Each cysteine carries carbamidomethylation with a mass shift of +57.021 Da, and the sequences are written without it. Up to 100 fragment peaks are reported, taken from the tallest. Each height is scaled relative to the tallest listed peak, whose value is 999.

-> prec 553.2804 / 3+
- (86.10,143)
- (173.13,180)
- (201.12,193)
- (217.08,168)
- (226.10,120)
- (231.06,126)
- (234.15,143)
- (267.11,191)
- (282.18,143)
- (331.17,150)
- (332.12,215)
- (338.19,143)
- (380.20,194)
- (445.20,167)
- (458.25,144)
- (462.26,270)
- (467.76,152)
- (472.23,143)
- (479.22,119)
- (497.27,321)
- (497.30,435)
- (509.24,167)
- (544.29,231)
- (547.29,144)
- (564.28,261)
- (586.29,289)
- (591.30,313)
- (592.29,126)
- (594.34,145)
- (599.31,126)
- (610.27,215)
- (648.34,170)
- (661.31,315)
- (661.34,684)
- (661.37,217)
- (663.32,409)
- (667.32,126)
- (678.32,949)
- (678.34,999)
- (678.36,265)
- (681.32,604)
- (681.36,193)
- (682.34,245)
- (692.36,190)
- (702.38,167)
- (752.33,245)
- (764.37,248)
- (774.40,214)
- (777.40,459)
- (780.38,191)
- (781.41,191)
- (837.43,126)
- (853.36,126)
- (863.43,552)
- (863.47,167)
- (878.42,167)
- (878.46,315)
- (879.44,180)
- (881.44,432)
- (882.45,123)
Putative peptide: LEHETAVTVSEEVSK
Probability: 99%
Modified residues: none
Elemental formula: C70H116N18O28
Calculated mass: 1656.8206 Da
Precursor mass error: -0.8 ppm
Order taken from the database: L1-H3, S14-K15
Marked peaks: 234.15 = y2 | 462.26 = y4 | 591.30 = y5 | 678.32 = y6 | 777.40 = y7 | 878.46 = y8 | 380.20 = b3 | 509.24 = b4 | 610.27 = b5 | 681.32 = b6 | 780.38 = b7 | 881.44 = b8 | 663.32 = b12^2+ | 661.31 = y6-NH3 | 764.37 = y14-NH3^2+ | 592.29 = b5-H2O | 863.43 = b8-H2O | 547.29 = prec-H2O^3+ | 173.13 = internal VT-CO | 201.12 = internal VT | 445.20 = internal VSEE | 86.10 = Imm-L/I

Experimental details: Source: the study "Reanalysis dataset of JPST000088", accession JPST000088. Organism of origin: Homo sapiens. Digestion protease: trypsin. Instrument for these spectra: TripleTOF 5600.